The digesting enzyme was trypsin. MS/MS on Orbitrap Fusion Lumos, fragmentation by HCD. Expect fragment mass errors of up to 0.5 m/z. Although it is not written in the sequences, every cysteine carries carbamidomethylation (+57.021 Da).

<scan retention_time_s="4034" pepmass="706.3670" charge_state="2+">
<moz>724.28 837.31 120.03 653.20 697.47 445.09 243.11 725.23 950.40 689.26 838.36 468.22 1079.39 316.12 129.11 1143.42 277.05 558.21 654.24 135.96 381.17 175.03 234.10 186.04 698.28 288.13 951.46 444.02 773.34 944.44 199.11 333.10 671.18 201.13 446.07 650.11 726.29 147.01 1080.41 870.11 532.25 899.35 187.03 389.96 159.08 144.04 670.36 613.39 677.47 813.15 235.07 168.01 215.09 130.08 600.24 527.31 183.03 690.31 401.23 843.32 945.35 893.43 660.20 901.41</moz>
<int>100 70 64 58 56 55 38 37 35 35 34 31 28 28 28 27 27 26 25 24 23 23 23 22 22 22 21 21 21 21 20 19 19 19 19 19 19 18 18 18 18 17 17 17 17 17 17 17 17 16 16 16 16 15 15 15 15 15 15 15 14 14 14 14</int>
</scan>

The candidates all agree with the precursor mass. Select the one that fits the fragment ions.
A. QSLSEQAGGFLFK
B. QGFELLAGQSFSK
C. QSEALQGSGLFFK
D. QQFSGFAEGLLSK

Answer: B (QGFELLAGQSFSK). The matched b and y ions number 1 for A, 13 for B, 2 for C and 2 for D.

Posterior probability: 99%
Fragment matches: 147.01: y1 +K; 234.10: y2 +S; 381.17: y3 +F; 468.22: y4 +S; 653.20: y6 +GQ; 724.28: y7 +A; 837.31: y8 +L; 950.40: y9 +L; 1079.39: y10 +E; 186.04: b2 +QG; 333.10: b3 +F; 944.44: b9; 129.11: y1-H2O; 168.01: b2-H2O; 316.12: b3-NH3; 444.02: b4-H2O; 445.09: b4-NH3; 558.21: b5-NH3; 670.36: b6-H2O; 671.18: b6-NH3; 697.47: precursor-H2O++; 120.03: imm F; 446.07: b4-NH3 iso1; 654.24: y6 iso1; 725.23: y7 iso1; 838.36: y8 iso1; 945.35: b9 iso1; 951.46: y9 iso1; 1080.41: y10 iso1